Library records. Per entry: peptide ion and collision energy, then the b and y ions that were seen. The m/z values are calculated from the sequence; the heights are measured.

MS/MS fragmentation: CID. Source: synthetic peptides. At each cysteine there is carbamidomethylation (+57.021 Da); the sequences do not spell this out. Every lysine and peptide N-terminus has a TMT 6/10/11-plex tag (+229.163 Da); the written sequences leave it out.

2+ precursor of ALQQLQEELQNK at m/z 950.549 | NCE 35
301.207	220	b1+
376.276	350	y1+
414.291	450	b2+
490.319	529	y2+
542.350	659	b3+
559.306	120	y7++
618.377	569	y3+
670.409	999	b4+
731.461	909	y4+
783.493	889	b5+
800.449	90	y11++
860.504	779	y5+
911.551	779	b6+
989.547	749	y6+
1040.594	679	b7+
1117.605	759	y7+
1169.636	929	b8+
1230.689	789	y8+
1282.720	609	b9+
1358.748	559	y9+
1410.779	559	b10+
1486.806	430	y10+
1524.822	350	b11+
1599.890	400	y11+

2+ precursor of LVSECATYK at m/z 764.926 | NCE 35
343.254	589	b1+
376.276	360	y1+
442.323	519	b2+
500.752	30	y6++
529.355	240	b3+
539.339	310	y2+
640.387	430	y3+
658.397	450	b4+
711.424	300	y4+
818.428	260	b5+
871.455	599	y5+
889.465	230	b6+
990.513	240	b7+
1000.497	240	y6+
1087.529	999	y7+
1153.576	130	b8+
1186.598	699	y8+

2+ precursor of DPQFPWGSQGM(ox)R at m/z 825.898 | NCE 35
345.197	999	b1+
442.250	20	b2+
570.308	130	b3+
651.288	40	y6+
653.803	20	y11++
717.377	430	b4+
814.430	20	b5+
837.367	20	y7+
934.420	330	y8+
1000.509	90	b6+
1057.530	40	b7+
1081.488	70	y9+
1144.562	20	b8+
1209.547	10	y10+
1272.621	30	b9+
1306.600	879	y11+
1329.642	20	b10+
1476.678	20	b11+

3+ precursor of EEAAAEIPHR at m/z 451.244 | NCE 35
175.119	30	y1+
205.119	110	y3++
261.661	60	y4++
312.178	30	y2+
326.182	30	y5++
361.701	90	y6++
397.219	20	y7++
409.231	999	y3+
488.255	20	b2+
522.315	130	y4+
559.292	90	b3+
589.306	30	b9++
630.330	250	b4+
651.357	100	y5+
701.367	130	b5+
722.394	30	y6+
830.409	370	b6+
943.493	40	b7+

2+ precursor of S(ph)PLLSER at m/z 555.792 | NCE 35
175.119	70	y1+
304.162	30	y2+
391.194	170	y3+
397.169	400	b1+
504.278	110	y4+
607.305	80	b3+
714.414	999	y6+
720.389	200	b4+
936.464	50	b6+

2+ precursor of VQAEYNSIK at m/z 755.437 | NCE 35
329.239	579	b1+
345.721	20	y4++
376.276	999	y1+
457.297	609	b2+
489.360	250	y2+
528.334	320	b3+
576.392	400	y3+
591.322	10	y8++
657.377	769	b4+
690.435	410	y4+
820.440	330	b5+
853.498	739	y5+
934.483	310	b6+
982.541	420	y6+
1021.515	320	b7+
1053.578	519	y7+
1134.599	380	b8+
1181.636	709	y8+

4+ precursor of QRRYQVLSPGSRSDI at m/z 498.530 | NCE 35
321.189	61	b5+++
354.212	141	b6+++
366.188	555	y7++
391.907	373	b7+++
409.704	61	y8++
417.251	10	b4++
420.917	838	b8+++
453.268	71	b9+++
466.246	999	y9++
472.275	121	b10+++
481.280	71	b5++
490.262	61	y4+
530.814	61	b6++
553.320	20	b12+++
577.294	81	y5+
579.809	40	y11++
587.356	212	b7++
620.673	343	b14+++
630.872	605	b8++
634.315	262	y6+
707.909	30	b10++
731.368	363	y7+
818.400	91	y8+

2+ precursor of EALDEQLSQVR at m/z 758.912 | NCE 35
359.213	180	b1+
402.246	60	y3+
430.250	170	b2+
487.749	20	y8++
489.278	80	y4+
543.334	180	b3+
544.291	40	y9++
602.362	70	y5+
658.361	999	b4+
730.421	200	y6+
787.404	210	b5+
859.463	849	y7+
915.462	310	b6+
974.490	200	y8+
1028.546	190	b7+
1087.574	140	y9+
1115.578	70	b8+
1158.611	260	y10+
1243.637	80	b9+
1342.705	130	b10+

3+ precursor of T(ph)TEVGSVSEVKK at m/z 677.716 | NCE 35
367.270	40	y2++
376.276	130	y1+
411.184	120	b1+
416.805	220	y3++
481.326	60	y4++
512.232	20	b2+
524.842	150	y5++
574.376	80	y6++
617.892	90	y7++
641.274	150	b3+
646.403	709	y8++
695.937	370	y9++
733.534	90	y2+
740.343	80	b4+
760.458	210	y10++
797.364	30	b5+
810.982	999	y11++
828.437	60	b11++
832.602	40	y3+
884.396	10	b6+
961.645	20	y4+
1048.677	50	y5+
1199.539	70	b9+
1234.777	10	y7+

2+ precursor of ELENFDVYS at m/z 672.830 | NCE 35
269.113	261	y2+
483.209	29	y4+
601.339	43	b3+
630.277	14	y5+
715.382	43	b4+
862.451	58	b5+
977.478	174	b6+
1076.546	999	b7+